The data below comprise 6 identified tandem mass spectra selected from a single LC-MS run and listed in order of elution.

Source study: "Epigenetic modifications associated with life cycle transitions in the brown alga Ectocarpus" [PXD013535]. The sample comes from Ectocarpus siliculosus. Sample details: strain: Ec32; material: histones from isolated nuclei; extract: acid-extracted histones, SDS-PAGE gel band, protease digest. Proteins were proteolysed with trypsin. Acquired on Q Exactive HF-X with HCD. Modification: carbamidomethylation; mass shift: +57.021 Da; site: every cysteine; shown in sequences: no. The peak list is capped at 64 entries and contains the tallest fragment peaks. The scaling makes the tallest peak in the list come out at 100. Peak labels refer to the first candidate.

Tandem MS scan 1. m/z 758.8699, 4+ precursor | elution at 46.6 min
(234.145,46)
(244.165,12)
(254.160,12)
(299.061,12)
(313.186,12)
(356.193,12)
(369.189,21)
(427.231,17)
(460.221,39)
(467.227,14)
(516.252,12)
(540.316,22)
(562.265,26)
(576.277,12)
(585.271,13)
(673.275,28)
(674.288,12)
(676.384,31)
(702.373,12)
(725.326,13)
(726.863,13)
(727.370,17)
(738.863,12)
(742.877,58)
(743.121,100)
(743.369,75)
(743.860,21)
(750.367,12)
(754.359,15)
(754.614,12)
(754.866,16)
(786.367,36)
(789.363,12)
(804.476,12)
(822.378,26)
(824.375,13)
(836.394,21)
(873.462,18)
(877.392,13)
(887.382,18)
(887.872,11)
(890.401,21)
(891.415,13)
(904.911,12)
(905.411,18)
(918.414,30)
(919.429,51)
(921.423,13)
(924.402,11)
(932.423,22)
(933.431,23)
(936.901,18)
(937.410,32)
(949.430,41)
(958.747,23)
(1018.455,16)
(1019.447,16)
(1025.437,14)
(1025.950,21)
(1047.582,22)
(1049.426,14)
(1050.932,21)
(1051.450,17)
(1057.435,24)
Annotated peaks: [(234.145, "y2"), (949.430, "b8"), (786.367, "b7"), (937.410, "b16++ 13C"), (676.384, "y6"), (369.189, "b3-H2O"), (887.382, "b15++"), (936.901, "b16++"), (754.866, "prec-NH3++++ 13C"), (754.359, "prec-H2O++++"), (754.614, "prec-NH3++++"), (804.476, "y7")]
Peptide call: TREGNDLYM(+15.99)EM(+15.99)KESGVINEKSLLESK 90%
Theoretical neutral mass: 3031.4478 Da | Protein: ATP synthase subunit beta, chloroplastic (atpB, D1J7B4) | Observed mass: 3031.450 Da

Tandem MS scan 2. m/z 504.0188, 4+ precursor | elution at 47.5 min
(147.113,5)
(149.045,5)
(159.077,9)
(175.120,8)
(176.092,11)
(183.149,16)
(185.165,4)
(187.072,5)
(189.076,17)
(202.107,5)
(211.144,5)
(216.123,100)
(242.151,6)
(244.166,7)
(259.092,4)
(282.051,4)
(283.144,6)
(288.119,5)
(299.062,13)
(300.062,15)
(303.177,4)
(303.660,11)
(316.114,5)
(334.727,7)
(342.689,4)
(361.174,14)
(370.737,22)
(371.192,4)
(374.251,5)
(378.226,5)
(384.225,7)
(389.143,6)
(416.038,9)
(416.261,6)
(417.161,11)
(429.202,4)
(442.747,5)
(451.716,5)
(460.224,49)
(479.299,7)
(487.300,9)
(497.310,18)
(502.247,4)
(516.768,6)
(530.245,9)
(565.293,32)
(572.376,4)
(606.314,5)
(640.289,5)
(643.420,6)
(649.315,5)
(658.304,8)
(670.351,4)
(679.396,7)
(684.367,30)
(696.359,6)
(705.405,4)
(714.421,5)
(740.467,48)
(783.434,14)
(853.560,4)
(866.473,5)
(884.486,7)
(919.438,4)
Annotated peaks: [(460.224, "y7++"), (565.293, "y9++"), (684.367, "b6"), (783.434, "b7"), (361.174, "y5++"), (303.660, "y4++"), (175.120, "y1"), (884.486, "b8"), (516.768, "y8++"), (442.747, "b8++"), (606.314, "y4"), (866.473, "b8-H2O"), (451.716, "y7-NH3++"), (919.438, "y7"), (342.689, "b6++")]
Peptide call: IGRIEDVTPIPTDCTR(+14.02)R 95%
Theoretical neutral mass: 2012.0473 Da | Protein: 40S ribosomal protein S14 (Esi_0035_0030, D7FYS4) | Observed mass: 2012.046 Da

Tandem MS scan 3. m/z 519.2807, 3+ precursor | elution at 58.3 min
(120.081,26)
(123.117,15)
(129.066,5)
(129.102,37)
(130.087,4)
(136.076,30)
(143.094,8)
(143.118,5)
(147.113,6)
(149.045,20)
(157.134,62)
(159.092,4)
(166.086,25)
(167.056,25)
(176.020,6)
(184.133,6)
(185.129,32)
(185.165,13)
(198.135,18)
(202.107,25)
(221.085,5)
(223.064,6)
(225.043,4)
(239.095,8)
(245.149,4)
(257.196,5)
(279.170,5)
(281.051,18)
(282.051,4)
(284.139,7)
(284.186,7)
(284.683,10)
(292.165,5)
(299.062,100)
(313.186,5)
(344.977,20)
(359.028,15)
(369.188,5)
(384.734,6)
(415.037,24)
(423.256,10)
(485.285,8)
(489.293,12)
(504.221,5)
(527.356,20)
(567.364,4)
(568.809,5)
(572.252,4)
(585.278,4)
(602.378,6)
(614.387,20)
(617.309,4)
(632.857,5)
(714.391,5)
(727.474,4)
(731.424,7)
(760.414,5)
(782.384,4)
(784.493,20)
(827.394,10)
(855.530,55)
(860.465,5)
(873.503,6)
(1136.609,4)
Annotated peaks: [(129.102, "y1-H2O"), (136.076, "imm Y"), (489.293, "y3"), (731.424, "y5"), (147.113, "y1"), (602.378, "y4"), (632.857, "y9++"), (568.809, "y8++"), (129.066, "b2"), (714.391, "y10++"), (860.465, "y6"), (245.149, "y3++"), (1136.609, "y8"), (130.087, "y1-NH3"), (159.092, "imm W")]
Peptide call: GAYKYLEELWRK 90%
Theoretical neutral mass: 1554.8195 Da | Protein: Ribosomal protein L15 (Esi_0005_0174, D8LNT0) | Observed mass: 1554.820 Da

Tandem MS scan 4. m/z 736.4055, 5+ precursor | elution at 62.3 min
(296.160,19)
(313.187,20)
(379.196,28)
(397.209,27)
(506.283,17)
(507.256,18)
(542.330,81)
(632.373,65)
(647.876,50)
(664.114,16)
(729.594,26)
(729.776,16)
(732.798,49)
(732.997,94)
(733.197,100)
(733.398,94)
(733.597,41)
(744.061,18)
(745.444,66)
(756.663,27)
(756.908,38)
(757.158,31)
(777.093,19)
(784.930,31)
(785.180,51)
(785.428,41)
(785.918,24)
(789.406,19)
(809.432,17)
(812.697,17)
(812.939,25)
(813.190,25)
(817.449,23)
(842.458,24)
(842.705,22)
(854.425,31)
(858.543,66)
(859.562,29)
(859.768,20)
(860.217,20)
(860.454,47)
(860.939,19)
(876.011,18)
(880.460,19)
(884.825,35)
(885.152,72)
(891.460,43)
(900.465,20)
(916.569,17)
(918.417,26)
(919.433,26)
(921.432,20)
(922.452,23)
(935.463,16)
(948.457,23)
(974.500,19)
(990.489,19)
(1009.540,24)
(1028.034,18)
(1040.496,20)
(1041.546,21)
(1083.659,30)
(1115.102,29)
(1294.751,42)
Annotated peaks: [(733.197, "prec-NH3^5 13C"), (732.997, "prec-NH3^5"), (733.398, "prec-NH3^5 13C2"), (542.330, "y9++"), (885.152, "y24+++ 13C"), (858.543, "y7"), (632.373, "y5"), (647.876, "y11++"), (732.798, "prec-H2O^5"), (891.460, "b16-NH3++"), (1294.751, "y11"), (733.597, "prec-NH3^5 13C3"), (884.825, "y24+++"), (1083.659, "y9"), (1115.102, "y20++"), (397.209, "b4-NH3"), (1009.540, "b9-NH3"), (313.187, "b3"), (880.460, "b8-H2O"), (296.160, "b3-NH3"), (876.011, "y16++"), (809.432, "b15-H2O++")]
Peptide call: QLATQINEKPQVVGEYESGKAIPNPQLISKLER 90%
Theoretical neutral mass: 3676.9788 Da | Protein: Flagellar associated protein, transcriptional coactivator-like protein (Esi_0061_0121, D8LR14) | Observed mass: 3676.991 Da

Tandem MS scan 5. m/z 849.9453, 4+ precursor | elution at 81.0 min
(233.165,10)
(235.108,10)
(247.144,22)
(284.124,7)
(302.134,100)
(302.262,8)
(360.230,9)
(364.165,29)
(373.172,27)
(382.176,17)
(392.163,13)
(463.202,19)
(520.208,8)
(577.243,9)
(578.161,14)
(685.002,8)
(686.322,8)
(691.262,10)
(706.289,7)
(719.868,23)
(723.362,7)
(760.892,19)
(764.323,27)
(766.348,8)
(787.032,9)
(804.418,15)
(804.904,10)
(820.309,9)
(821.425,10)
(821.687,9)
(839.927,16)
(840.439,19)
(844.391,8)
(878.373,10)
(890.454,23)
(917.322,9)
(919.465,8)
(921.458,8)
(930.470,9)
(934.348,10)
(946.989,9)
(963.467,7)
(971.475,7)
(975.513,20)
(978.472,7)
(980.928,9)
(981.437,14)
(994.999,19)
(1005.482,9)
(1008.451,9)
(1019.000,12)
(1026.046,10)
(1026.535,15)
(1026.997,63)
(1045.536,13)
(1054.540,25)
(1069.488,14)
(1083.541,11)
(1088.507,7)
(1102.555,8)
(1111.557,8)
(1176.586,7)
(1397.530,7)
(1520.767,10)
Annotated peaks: [(1054.540, "y20++"), (890.454, "y16++"), (247.144, "b2"), (975.513, "y18++"), (760.892, "y13++"), (839.927, "y15++"), (804.418, "y14++"), (1045.536, "y20-H2O++"), (1026.046, "y19++"), (1520.767, "y13"), (360.230, "b3"), (946.989, "y17++"), (1102.555, "y21-NH3++"), (723.362, "b6"), (1176.586, "b10")]
Peptide call: FVIAYEPVWAIGTGLTASPEQAQEVHEGLRK 90%
Theoretical neutral mass: 3395.7514 Da | Protein: glyceraldehyde-3-phosphate dehydrogenase (phosphorylating) (TPI/GAP, D7FP79) | Observed mass: 3395.752 Da
Probable second peptide in the scan: DGM(+15.99)EEIENPFM(+15.99)APEG/2 at m/z 849.34, with y3 302.134, y4 373.172, y5 520.208, b6 691.262, y7 764.323, y8 878.373, b8 934.348

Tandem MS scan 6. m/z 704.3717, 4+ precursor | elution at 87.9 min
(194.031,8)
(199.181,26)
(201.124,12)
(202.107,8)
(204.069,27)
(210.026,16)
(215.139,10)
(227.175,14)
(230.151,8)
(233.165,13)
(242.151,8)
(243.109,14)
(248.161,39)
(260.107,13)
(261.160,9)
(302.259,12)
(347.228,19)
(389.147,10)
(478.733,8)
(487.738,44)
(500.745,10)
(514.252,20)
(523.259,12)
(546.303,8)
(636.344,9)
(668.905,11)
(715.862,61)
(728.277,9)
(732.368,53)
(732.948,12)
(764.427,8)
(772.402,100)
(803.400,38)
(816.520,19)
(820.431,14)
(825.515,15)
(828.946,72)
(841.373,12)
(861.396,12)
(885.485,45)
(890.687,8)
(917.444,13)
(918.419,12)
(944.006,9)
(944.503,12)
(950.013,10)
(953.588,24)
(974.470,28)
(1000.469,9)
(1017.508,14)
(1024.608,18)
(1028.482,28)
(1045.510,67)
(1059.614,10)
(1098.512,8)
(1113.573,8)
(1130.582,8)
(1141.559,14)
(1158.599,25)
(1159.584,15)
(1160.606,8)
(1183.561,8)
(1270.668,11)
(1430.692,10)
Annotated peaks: [(772.402, "y14++"), (828.946, "y15++"), (1045.510, "b10"), (715.862, "y13++"), (732.368, "b6"), (885.485, "y16++"), (487.738, "b9++"), (248.161, "y2"), (803.400, "b7"), (974.470, "b9"), (1028.482, "b10-NH3"), (199.181, "LL-CO internal"), (1158.599, "b11"), (953.588, "y9"), (514.252, "b10-H2O++"), (347.228, "y3"), (816.520, "y8"), (1024.608, "y10"), (1141.559, "b11-NH3"), (227.175, "LL internal"), (820.431, "y15-NH3++"), (1017.508, "a10"), (243.109, "ANG internal"), (917.444, "b8"), (523.259, "b10++"), (201.124, "IS internal"), (1270.668, "y12"), (1430.692, "y13"), (389.147, "LCD internal"), (215.139, "y4-NH3++"), (636.344, "b12++"), (230.151, "y2-H2O"), (546.303, "b4"), (478.733, "b9-H2O++"), (242.151, "GAL internal")]
Peptide call: FREIADANGALLLCDMAHISGLVVTK 99%
Theoretical neutral mass: 2813.4568 Da | Protein: Serine hydroxymethyltransferase (SHMT2, D8LFD6) | Observed mass: 2813.458 Da